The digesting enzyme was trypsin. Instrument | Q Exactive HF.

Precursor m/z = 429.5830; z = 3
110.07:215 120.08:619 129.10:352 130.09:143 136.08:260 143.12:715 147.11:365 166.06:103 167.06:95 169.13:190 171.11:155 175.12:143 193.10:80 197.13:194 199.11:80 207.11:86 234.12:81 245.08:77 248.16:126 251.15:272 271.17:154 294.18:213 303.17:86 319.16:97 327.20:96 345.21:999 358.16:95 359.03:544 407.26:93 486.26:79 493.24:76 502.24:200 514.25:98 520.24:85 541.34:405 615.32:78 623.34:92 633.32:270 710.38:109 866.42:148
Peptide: FKDEIIPVPTK
Certainty: high, 99%
Mass error: -0.8 ppm; Matched intensity: 49%; Cleavages seen: 6 of 10; Measured neutral mass: 1285.727 Da; Residues the ladder does not order: F1-E4, P7-V8
What each peak is:
* 345.21 = y3
* 120.08 = imm. F
* 541.34 = y5
* 147.11 = y1
* 129.10 = y1-18
* 633.32 = b5
* 294.18 = internal-PVP
* 271.17 = y5(2+)
* 130.09 = y1-17
* 248.16 = y2
* 327.20 = y3-18
* 358.16 = internal-DEI
* 407.26 = internal-IPVP
* 520.24 = b4
* 486.26 = internal-KDEI